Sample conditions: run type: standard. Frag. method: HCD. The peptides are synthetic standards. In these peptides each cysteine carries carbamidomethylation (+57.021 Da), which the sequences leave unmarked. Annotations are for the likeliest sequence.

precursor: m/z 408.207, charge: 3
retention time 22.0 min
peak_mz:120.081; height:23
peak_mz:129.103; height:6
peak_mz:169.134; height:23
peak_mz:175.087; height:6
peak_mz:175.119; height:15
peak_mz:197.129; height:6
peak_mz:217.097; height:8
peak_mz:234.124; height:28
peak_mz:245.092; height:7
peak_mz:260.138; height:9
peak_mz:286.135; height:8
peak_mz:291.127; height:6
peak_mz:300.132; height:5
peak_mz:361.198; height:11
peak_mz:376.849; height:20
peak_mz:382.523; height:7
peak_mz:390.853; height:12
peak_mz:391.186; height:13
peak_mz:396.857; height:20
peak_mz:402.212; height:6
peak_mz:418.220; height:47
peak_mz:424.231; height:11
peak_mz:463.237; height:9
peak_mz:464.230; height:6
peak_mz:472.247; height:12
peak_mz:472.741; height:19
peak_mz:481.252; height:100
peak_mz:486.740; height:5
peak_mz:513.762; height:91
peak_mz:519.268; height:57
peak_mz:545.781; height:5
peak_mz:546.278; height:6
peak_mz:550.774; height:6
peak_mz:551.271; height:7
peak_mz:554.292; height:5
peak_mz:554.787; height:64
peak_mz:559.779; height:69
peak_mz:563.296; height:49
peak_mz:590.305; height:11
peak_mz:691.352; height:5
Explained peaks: 175.119 y1 +R | 361.198 y2 +W | 418.220 y3 +G | 519.268 y4 +T | 260.138 y4++ | 590.305 y5 +A | 691.352 y6 +T | 424.231 y7++ +R | 481.252 y8++ +N | 554.787 y9++ +F | 472.247 y8-H2O++ | 472.741 y8-NH3++ | 545.781 y9-H2O++ | 546.278 y9-NH3++ | 245.092 b2-NH3 | 234.124 a2 | 120.081 immonium F
Proposed peptide: NFNRTATGWR
Assignment confidence: 0.99
Intensity explained: 52%; Observed mass: 1221.599 Da; Residues the ladder does not order: none